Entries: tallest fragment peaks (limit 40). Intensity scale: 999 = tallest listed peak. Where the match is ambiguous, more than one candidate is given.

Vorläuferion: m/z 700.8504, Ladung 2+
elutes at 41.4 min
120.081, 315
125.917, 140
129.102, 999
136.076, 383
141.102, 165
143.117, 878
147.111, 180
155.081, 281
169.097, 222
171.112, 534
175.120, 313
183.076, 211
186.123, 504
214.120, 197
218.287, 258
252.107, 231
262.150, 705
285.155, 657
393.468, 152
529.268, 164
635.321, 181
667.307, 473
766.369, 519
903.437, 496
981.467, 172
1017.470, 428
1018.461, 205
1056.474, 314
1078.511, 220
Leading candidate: GINVNHVEFESR
Posterior probability: 99%
Lower-ranked matches: n/a
Formula: C60H93N19O20
Error: +1.3 ppm
Share of listed intensity explained: 61%
Backbone bonds with an ion: 8 of 11
Source protein: Alkaline protease 1 (alp1, P28296)
Order taken from the database: G1-I2, E8-E10
Fragment matches: 120.081 is imm(F); 143.117 is a2; 171.112 is b2; 175.120 is y1; 186.123 is internal NV-CO; 214.120 is internal NV; 252.107 is internal NH; 262.150 is y2; 285.155 is b3; 635.321 is b6; 667.307 is y5; 766.369 is y6; 903.437 is y7; 1017.470 is y8

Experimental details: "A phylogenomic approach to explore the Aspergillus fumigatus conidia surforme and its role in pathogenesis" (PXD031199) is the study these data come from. Digested with trypsin. Tandem mass spectra were obtained on Q Exactive HF.